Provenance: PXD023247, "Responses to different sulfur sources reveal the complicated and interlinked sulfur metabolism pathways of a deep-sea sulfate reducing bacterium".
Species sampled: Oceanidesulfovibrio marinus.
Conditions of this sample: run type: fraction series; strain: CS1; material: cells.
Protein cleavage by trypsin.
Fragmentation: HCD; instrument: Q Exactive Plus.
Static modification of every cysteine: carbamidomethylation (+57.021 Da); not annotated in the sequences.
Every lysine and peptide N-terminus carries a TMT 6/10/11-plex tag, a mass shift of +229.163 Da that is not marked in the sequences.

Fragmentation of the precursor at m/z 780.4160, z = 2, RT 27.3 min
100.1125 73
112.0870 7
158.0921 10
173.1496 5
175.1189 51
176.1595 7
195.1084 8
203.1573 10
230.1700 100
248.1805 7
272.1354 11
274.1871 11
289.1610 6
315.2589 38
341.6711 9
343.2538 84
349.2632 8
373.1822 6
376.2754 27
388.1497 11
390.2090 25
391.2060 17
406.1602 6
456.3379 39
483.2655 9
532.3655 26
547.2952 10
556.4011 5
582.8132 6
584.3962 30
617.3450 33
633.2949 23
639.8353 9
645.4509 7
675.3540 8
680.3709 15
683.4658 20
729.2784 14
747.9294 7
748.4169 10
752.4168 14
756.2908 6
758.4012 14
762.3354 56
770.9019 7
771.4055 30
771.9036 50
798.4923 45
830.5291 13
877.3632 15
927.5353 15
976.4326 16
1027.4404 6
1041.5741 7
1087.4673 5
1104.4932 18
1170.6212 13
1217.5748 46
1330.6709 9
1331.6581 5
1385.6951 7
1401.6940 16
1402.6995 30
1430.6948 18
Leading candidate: ILQVDENETNR - 99%
Modifications: only the fixed ones
Molecular formula: C62[13C]4H111N18[15N]O24
Protein's organism: Oceanidesulfovibrio marinus
Peptide ends: one end was not made by the enzyme
Peak identities:
175.1189 → y1+
289.1610 → y2+
390.2090 → y3+
633.2949 → y5+
762.3354 → y6+
877.3632 → y7+
976.4326 → y8+
1104.4932 → y9+
1217.5748 → y10+
343.2538 → b1+
456.3379 → b2+
584.3962 → b3+
683.4658 → b4+
798.4923 → b5+
927.5353 → b6+
1041.5741 → b7+
1170.6212 → b8+
158.0921 → y1-NH3+
272.1354 → y2-NH3+
373.1822 → y3-NH3+
1087.4673 → y9-NH3+
315.2589 → a1+
556.4011 → a3+
771.4055 → prec-H2O++
771.9036 → prec-NH3++
112.0870 → Imm-R-NH3
230.1700 → intact tag